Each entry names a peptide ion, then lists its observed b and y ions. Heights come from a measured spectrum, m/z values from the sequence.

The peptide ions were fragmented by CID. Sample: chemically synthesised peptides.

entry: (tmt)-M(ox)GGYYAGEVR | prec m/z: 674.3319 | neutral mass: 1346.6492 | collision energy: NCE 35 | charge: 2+
{274.187, 100} "y2"
{377.206, 8} "b1"
{434.227, 1} "b2"
{457.722, 1} "y8 2+"
{460.251, 3} "y4"
{491.249, 2} "b3"
{531.289, 5} "y5"
{654.312, 8} "b4"
{694.352, 5} "y6"
{817.375, 9} "b5"
{857.415, 3} "y7"
{888.412, 9} "b6"
{914.437, 5} "y8"
{945.434, 5} "b7"
{971.458, 23} "y9"
{1074.476, 62} "b8"
{1173.545, 11} "b9"

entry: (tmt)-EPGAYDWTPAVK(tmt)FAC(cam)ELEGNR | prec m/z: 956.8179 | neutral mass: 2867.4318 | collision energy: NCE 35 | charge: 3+
{346.183, 5} "y3"
{359.213, 17} "b1"
{456.266, 1} "b2"
{475.226, 1} "y4"
{513.287, 2} "b3"
{584.324, 5} "b4"
{588.310, 10} "y5"
{717.353, 3} "y6"
{726.877, 3} "y10 2+"
{747.387, 13} "b5"
{776.411, 5} "y11 2+"
{811.930, 1} "y12 2+"
{860.456, 23} "y13 2+"
{862.414, 36} "b6"
{877.383, 5} "y7"
{887.482, 8} "b12 2+"
{910.980, 11} "y14 2+"
{948.420, 6} "y8"
{961.017, 2} "b13 2+"
{996.535, 6} "b14 2+"
{1004.020, 63} "y15 2+"
{1048.494, 4} "b7"
{1061.533, 15} "y16 2+"
{1076.551, 3} "b15 2+"
{1095.489, 10} "y9"
{1141.072, 13} "b16 2+"
{1143.065, 7} "y17 2+"
{1149.541, 10} "b8"
{1178.583, 4} "y18 2+"
{1197.614, 5} "b17 2+"
{1207.094, 4} "y19 2+"
{1246.594, 11} "b9"
{1255.620, 100} "y20 2+"
{1262.135, 19} "b18 2+"
{1290.646, 2} "b19 2+"
{1317.631, 2} "b10"
{1347.667, 14} "b20 2+"
{1416.700, 3} "b11"
{1452.747, 5} "y10"
{1551.815, 2} "y11"
{1719.905, 8} "y13"
{1820.953, 1} "y14"

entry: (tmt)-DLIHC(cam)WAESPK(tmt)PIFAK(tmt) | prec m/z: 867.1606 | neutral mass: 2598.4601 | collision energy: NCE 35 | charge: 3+
{297.694, 1} "y3 2+"
{345.197, 25} "b1"
{354.716, 2} "b4 2+"
{376.276, 22} "y1"
{434.731, 5} "b5 2+"
{447.313, 10} "y2"
{458.281, 27} "b2"
{527.771, 3} "b6 2+"
{563.289, 9} "b7 2+"
{571.365, 47} "b3"
{581.392, 6} "y6 2+"
{594.381, 21} "y3"
{627.811, 5} "b8 2+"
{629.918, 61} "y7 2+"
{671.327, 10} "b9 2+"
{673.434, 100} "y8 2+"
{707.465, 8} "y4"
{708.424, 27} "b4"
{737.955, 20} "y9 2+"
{773.474, 28} "y10 2+"
{804.518, 100} "y5"
{868.455, 3} "b5"
{898.482, 63} "b11 2+"
{947.008, 45} "b12 2+"
{1003.550, 15} "b13 2+"
{1015.058, 75} "y13 2+"
{1054.534, 11} "b6"
{1071.600, 25} "y14 2+"
{1077.084, 9} "b14 2+"
{1112.603, 15} "b15 2+"
{1125.571, 13} "b7"
{1128.142, 27} "y15 2+"
{1161.776, 3} "y6"
{1254.614, 28} "b8"
{1258.829, 22} "y7"
{1341.646, 12} "b9"
{1345.861, 9} "y8"
{1474.903, 4} "y9"
{1545.940, 3} "y10"
{1732.020, 1} "y11"

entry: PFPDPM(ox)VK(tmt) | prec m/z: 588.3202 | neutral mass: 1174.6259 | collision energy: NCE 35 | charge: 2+
{245.128, 11} "b2"
{360.220, 51} "y4 2+"
{376.276, 28} "y1"
{417.733, 3} "y5 2+"
{457.208, 23} "b4"
{466.260, 100} "y6 2+"
{475.344, 19} "y2"
{539.794, 15} "y7 2+"
{554.261, 2} "b5"
{622.380, 1} "y3"
{701.296, 7} "b6"
{719.432, 42} "y4"
{800.365, 7} "b7"
{834.459, 2} "y5"
{931.512, 14} "y6"